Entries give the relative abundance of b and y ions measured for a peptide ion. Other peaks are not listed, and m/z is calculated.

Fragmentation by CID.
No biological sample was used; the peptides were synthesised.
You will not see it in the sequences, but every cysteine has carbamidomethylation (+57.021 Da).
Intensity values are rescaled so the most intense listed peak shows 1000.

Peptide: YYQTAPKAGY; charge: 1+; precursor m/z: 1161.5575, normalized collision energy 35
[327.134, 3] b2
[438.235, 35] y4
[455.193, 29] b3
[535.287, 1000] y5
[556.240, 14] b4
[606.325, 105] y6
[627.277, 118] b5
[707.372, 88] y7
[724.330, 10] b6
[835.431, 27] y8
[852.425, 22] b7
[923.462, 462] b8
[980.484, 152] b9
[998.494, 39] y9

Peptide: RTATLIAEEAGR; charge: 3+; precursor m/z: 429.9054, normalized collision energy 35
[152.092, 2] y3^2+
[165.100, 1] b3^2+
[175.119, 94] y1
[216.614, 24] y4^2+
[232.140, 287] y2
[258.156, 23] b2
[272.166, 91] b5^2+
[281.135, 111] y5^2+
[303.178, 422] y3
[316.654, 571] y6^2+
[328.708, 562] b6^2+
[329.193, 562] b3
[364.227, 1000] b7^2+
[373.196, 261] y7^2+
[480.261, 55] y9^2+
[493.269, 426] b9^2+
[515.780, 42] y10^2+
[528.788, 557] b10^2+
[543.325, 653] b5
[557.299, 61] b11^2+
[561.263, 632] y5
[566.304, 17] y11^2+
[632.300, 528] y6
[656.409, 576] b6
[727.446, 180] b7
[745.384, 36] y7
[856.489, 25] b8
[858.468, 2] y8
[985.531, 3] b9

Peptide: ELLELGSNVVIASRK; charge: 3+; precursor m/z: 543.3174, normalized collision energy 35
[231.145, 1] y4^2+
[243.134, 93] b2
[287.687, 2] y5^2+
[303.214, 1] y2
[356.218, 39] b3
[390.246, 1] y3
[443.777, 11] y8^2+
[461.283, 2] y4
[485.261, 11] b4
[487.293, 60] y9^2+
[515.804, 627] y10^2+
[572.346, 1000] y11^2+
[574.367, 8] y5
[598.345, 13] b5
[636.867, 468] y12^2+
[655.366, 3] b6
[673.436, 2] y6
[693.409, 233] y13^2+
[741.420, 1] b14^2+
[772.504, 1] y7
[856.441, 1] b8
[955.509, 1] b9
[973.579, 1] y9
[1030.600, 1] y10
[1167.662, 1] b11

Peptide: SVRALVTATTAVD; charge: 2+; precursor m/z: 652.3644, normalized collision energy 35
[233.113, 42] y2
[304.150, 14] y3
[343.209, 9] b3
[364.227, 2] b7^2+
[405.198, 23] y4
[414.246, 6] b4
[450.269, 4] b9^2+
[500.793, 25] b10^2+
[506.246, 50] y5
[527.330, 325] b5
[536.311, 220] b11^2+
[559.314, 17] y11^2+
[577.283, 306] y6
[585.846, 1000] b12^2+
[608.848, 70] y12^2+
[626.398, 107] b6
[678.330, 67] y7
[727.446, 31] b7
[777.399, 15] y8
[798.483, 60] b8
[890.483, 4] y9
[899.531, 61] b9
[961.520, 8] y10
[1000.579, 55] b10
[1071.616, 173] b11
[1117.621, 3] y11
[1170.684, 1] b12
[1216.690, 1] y12

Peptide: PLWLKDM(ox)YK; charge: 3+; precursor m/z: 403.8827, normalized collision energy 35
[147.113, 35] y1
[211.144, 174] b2
[229.109, 11] y3^2+
[286.623, 18] y4^2+
[310.176, 38] y2
[319.705, 9] b5^2+
[350.670, 33] y5^2+
[377.218, 142] b6^2+
[397.223, 107] b3
[407.212, 6] y6^2+
[450.736, 15] b7^2+
[457.212, 98] y3
[500.252, 1000] y7^2+
[510.307, 68] b4
[532.268, 128] b8^2+
[556.794, 755] y8^2+
[572.238, 159] y4
[638.402, 14] b5
[700.333, 101] y5
[753.429, 2] b6
[813.417, 60] y6
[900.465, 2] b7
[999.497, 1] y7